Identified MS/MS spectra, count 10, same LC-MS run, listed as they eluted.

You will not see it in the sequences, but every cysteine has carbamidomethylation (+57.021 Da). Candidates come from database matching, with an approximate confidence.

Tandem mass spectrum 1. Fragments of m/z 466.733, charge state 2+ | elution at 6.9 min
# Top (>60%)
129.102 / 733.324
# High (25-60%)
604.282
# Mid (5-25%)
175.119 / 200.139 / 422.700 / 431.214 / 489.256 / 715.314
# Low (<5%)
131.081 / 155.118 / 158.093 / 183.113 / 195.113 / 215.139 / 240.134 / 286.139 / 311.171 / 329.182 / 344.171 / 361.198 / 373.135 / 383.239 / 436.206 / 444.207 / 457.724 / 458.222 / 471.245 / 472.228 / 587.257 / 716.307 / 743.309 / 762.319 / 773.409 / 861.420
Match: AKEDQWR (prob. 99%)
Formula: C40H61N13O13
Matched peaks:
y1-NH3 158.09
y1 175.12
b2-NH3 183.11
b2 200.14
b3-H2O 311.17
b3 329.18
y2-NH3 344.17
y2 361.20
EDQ internal 373.14
y6-NH3^2 422.70
y6^2 431.21
b4 444.21
precursor-H2O^2 457.72
precursor-NH3^2 458.22
y3-H2O 471.25
y3-NH3 472.23
y3 489.26
y4-NH3 587.26
y4 604.28
y5-H2O 715.31
y5 733.32
y6 861.42

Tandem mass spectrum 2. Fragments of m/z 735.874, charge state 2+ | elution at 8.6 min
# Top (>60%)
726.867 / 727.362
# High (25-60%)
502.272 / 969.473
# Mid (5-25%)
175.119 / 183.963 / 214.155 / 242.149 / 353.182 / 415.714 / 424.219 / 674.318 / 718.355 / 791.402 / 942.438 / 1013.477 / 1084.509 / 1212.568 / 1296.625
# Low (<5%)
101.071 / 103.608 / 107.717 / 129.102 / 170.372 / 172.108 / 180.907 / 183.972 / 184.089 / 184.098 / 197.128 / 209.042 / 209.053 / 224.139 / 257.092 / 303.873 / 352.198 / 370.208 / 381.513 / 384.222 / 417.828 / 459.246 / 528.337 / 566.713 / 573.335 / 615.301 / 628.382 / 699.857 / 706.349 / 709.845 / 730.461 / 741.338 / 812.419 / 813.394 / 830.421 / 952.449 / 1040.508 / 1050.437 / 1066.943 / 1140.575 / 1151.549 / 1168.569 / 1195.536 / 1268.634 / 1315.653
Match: QLQAAERGDAQQR (prob. 99%)
Formula: C58H99N23O22
Matched peaks:
a1 101.07
y1 175.12
a2 214.16
b2-H2O 224.14
b2 242.15
b3-H2O 352.20
b3-NH3 353.18
b3 370.21
LQAA internal 384.22
y7^2 415.71
b4-NH3 424.22
y4 502.27
y11^2 615.30
y6 674.32
precursor-H2O^2 726.87
precursor-NH3^2 727.36
y7-NH3 813.39
y7 830.42
y8-NH3 942.44
b9-NH3 952.45
b9 969.47
y9-NH3 1013.48
b10 1040.51
y10-NH3 1084.51
a11 1140.58
b11-NH3 1151.55
b11 1168.57
y11-NH3 1212.57
a12 1268.63
b12 1296.63

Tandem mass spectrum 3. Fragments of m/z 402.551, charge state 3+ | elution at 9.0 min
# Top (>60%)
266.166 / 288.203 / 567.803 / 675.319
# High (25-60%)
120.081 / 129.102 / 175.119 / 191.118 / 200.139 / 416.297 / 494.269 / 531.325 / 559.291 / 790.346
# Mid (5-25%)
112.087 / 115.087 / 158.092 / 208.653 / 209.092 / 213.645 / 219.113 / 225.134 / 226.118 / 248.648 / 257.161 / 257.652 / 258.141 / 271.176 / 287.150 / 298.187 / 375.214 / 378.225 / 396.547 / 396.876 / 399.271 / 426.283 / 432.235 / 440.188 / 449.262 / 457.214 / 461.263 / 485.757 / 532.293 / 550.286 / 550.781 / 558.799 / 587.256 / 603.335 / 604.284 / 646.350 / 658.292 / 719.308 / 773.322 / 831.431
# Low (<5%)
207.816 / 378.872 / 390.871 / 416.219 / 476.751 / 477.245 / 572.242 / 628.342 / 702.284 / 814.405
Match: AFRGQDDKIR (prob. 99%)
Formula: C51H84N18O16
Matched peaks:
Imm-R-NH3 112.09
Imm-F 120.08
y1-NH3 158.09
y1 175.12
a2 191.12
y3-NH3^2 200.14
y3^2 208.65
b2 219.11
y4-H2O^2 257.16
y4-NH3^2 257.65
y4^2 266.17
y2-NH3 271.18
y2 288.20
b3 375.21
y9^3 378.87
precursor-H2O^3 396.55
precursor-NH3^3 396.88
y3-NH3 399.27
y7^2 416.22
y3 416.30
b4 432.24
RGQD internal 457.21
y8-NH3^2 485.76
y8^2 494.27
y4 531.33
y9-H2O^2 558.80
y9-NH3^2 559.29
y9^2 567.80
y5-H2O 628.34
y5 646.35
b6-NH3 658.29
b6 675.32
b7-NH3 773.32
b7 790.35
y7-NH3 814.41
y7 831.43

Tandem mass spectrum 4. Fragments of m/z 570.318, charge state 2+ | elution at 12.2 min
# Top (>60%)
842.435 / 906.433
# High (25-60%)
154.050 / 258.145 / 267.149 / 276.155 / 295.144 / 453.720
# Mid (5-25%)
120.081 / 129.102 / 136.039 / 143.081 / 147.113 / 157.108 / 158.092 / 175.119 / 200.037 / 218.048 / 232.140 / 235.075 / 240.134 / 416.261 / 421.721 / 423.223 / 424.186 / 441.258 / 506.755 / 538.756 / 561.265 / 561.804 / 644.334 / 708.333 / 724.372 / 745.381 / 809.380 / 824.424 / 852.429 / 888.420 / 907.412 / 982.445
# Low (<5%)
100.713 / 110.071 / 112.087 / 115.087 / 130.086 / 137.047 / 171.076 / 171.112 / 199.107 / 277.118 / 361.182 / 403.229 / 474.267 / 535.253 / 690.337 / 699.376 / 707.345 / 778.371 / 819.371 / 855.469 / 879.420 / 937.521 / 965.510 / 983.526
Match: RQGVPADQLR (prob. 90%)
Formula: C47H82N18O15
Matched peaks:
Imm-R-NH3 112.09
y1-H2O 157.11
y1-NH3 158.09
y1 175.12
y3 416.26
b4 441.26
precursor-NH3^2 561.80
y6 699.38
b7-NH3 707.35
b7 724.37
b8 852.43
y8 855.47
a9 937.52
b9 965.51
y9 983.53
Probably co-isolated: SM[Oxidation]PTSM[Oxidation]ALDR, 2+, precursor 570.76. Ions: b2 235.08, y3 403.23, y4 474.27, y6 708.33, y7 809.38, y8 906.43

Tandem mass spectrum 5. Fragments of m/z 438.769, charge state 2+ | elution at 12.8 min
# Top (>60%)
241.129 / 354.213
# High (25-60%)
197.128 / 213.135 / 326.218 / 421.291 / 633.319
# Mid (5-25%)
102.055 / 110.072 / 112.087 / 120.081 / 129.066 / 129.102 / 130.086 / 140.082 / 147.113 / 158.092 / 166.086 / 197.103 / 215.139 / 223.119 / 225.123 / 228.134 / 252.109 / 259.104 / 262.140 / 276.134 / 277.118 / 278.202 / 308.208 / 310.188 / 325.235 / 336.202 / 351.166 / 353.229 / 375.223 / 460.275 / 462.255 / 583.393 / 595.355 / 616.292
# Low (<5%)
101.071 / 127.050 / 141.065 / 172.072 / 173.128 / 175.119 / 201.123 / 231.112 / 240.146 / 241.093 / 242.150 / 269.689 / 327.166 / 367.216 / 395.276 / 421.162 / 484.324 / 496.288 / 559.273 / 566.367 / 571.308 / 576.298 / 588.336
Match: KKQVVQF (prob. 85%)
Formula: C41H69N11O10
Matched peaks:
Imm-Q 101.07
Imm-F 120.08
y1 166.09
y2-H2O 276.13
y2-NH3 277.12
b4 484.32
b5-NH3 566.37
b5 583.39

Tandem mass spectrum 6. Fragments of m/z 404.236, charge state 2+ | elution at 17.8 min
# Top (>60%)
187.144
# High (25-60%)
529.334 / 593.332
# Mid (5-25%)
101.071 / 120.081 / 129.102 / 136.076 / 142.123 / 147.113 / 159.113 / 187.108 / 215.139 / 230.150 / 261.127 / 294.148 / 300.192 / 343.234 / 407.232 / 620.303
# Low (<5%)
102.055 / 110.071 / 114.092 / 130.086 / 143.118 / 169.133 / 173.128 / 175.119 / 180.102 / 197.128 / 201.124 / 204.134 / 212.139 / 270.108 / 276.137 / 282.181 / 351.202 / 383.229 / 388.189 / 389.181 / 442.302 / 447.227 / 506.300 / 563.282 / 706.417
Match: TISVIM[Oxidation]K (prob. 99%)
Formula: C35H66N8O11S
Matched peaks:
y1-H2O 129.10
y1-NH3 130.09
y1 147.11
SV-CO internal 159.11
IS-CO internal 173.13
SV internal 187.11
a2 187.14
b2-H2O 197.13
IS internal 201.12
b2 215.14
y2-CH4SO 230.15
IM[Oxidation] internal 261.13
y2-H2O 276.14
ISV-H2O internal 282.18
y2 294.15
ISV internal 300.19
y3-CH4SO 343.23
b4-H2O 383.23
y3 407.23
y4-CH4SO 442.30
SVIM[Oxidation] internal 447.23
y4 506.30
y5-CH4SO 529.33
y5 593.33
y6 706.42

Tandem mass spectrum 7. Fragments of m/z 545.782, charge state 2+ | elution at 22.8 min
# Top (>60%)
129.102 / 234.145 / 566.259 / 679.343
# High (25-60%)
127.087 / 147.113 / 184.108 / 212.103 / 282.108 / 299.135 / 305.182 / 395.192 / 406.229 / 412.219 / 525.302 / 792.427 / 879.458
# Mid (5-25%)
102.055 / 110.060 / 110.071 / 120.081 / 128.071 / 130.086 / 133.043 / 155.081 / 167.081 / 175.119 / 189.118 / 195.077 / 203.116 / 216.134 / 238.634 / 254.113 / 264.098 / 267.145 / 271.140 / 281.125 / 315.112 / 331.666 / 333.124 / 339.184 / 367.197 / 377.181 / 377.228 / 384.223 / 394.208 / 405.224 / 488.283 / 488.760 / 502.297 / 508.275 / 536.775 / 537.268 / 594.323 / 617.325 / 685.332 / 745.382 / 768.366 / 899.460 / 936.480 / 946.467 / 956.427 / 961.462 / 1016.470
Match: NPSLM[Oxidation]KQEK (prob. 99%)
Formula: C45H79N13O16S
Matched peaks:
Imm-E 102.06
y1-H2O 129.10
y1-NH3 130.09
y1 147.11
a2 184.11
b2-NH3 195.08
b2 212.10
a3 271.14
b3-H2O 281.13
b3-NH3 282.11
b3 299.14
y5-NH3^2 331.67
a4 384.22
b4-H2O 394.21
b4-NH3 395.19
b4 412.22
y8^2 488.76
precursor-H2O^2 536.78
precursor-NH3^2 537.27
y5 679.34
y6 792.43
y7 879.46

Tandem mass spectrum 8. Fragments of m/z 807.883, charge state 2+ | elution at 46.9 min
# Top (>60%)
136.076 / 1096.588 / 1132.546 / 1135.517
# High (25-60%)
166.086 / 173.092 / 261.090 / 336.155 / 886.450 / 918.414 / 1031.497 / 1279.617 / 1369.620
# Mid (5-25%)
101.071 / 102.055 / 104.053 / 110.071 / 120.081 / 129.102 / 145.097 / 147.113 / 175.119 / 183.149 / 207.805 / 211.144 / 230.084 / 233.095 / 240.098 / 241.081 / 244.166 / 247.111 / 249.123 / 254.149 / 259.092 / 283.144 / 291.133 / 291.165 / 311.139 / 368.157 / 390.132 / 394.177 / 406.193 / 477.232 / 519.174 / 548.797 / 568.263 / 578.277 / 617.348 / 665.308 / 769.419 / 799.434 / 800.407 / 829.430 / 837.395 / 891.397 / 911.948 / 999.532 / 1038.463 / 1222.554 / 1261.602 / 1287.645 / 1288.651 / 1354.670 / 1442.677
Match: MEEEPLGPDLEDLK (prob. 99%)
Formula: C69H111N15O27S
Matched peaks:
Imm-E 102.06
Imm-M 104.05
y1-H2O 129.10
y1 147.11
a2 233.10
b2 261.09
b3 390.13
b4 519.17
y10^2 548.80
y5 617.35
y7 829.43
y8 886.45
y9 999.53
y10 1096.59
y12 1354.67
Probably co-isolated: VM[Oxidation]FSPFGQIEECR, 2+, precursor 808.37. Ions: y1 175.12, b2 247.11, b3 394.18, y7 891.40, y8 1038.46, y9 1135.52, y10 1222.55, y11 1369.62

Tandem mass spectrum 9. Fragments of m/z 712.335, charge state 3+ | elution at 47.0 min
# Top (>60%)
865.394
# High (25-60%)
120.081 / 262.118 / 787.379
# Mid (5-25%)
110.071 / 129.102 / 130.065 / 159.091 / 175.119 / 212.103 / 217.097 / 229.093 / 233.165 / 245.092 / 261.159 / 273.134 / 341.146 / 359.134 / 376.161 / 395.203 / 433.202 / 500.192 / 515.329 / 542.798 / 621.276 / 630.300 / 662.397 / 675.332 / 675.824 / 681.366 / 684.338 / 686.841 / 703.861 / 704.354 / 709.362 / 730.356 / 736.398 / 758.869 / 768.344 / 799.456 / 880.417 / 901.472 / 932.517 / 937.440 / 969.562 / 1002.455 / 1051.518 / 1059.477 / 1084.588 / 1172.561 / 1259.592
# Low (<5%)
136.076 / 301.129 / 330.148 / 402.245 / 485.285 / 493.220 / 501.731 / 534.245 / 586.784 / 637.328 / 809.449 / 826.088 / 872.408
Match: FNNWGGSLSLGHPFGATGCR (prob. 99%)
Formula: C94H135N29O27S
Matched peaks:
Imm-H 110.07
Imm-F 120.08
Imm-W 159.09
y1 175.12
NN internal 229.09
b2-NH3 245.09
b2 262.12
NW-CO internal 273.13
NW internal 301.13
b3-NH3 359.13
b3 376.16
y8^2 433.20
y4 493.22
y9^2 501.73
y11^2 586.78
y6 621.28
y12^2 630.30
y13^2 686.84
y14^2 730.36
y15^2 758.87
y7 768.34
y16^2 787.38
y8 865.39
b17^2 872.41
y17^2 880.42
y18^2 937.44
y9 1002.46
y10 1059.48
y11 1172.56
y12 1259.59
Probably co-isolated: DDGSWEVIEGYR, 2+, precursor 713.32. Ions: y3 395.20, y5 637.33, y6 736.40, y8 1051.52

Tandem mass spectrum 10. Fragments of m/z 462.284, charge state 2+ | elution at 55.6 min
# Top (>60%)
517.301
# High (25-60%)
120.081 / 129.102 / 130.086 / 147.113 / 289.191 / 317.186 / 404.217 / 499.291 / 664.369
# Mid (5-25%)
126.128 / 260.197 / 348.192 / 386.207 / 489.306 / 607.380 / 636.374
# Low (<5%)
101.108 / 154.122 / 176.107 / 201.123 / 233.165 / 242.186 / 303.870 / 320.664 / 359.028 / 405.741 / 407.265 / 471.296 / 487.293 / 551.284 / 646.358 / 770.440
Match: TSKSIFLK (prob. 95%)
Formula: C43H74N10O12
Matched peaks:
Imm-K 101.11
Imm-F 120.08
y1-H2O 129.10
y1-NH3 130.09
y1 147.11
SI internal 201.12
y2-H2O 242.19
y2 260.20
a3 289.19
b3 317.19
SIF internal 348.19
b4-H2O 386.21
b4 404.22
y3 407.27
a5 489.31
b5-H2O 499.29
b5 517.30
y5 607.38
a6 636.37
b6-H2O 646.36
b6 664.37

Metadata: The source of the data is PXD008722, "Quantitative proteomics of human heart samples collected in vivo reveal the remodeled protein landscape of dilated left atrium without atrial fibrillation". The sample material stems from Homo sapiens. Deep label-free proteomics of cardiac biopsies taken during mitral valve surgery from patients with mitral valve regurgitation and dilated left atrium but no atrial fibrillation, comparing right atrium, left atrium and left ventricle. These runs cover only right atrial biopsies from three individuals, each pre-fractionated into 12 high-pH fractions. Experimental condition: material: right atrium biopsy; clinical group: mitral valve regurgitation; fraction: 7. The proteins had been digested by trypsin. Mass spectrometer: Q Exactive. Fragmentation method: HCD.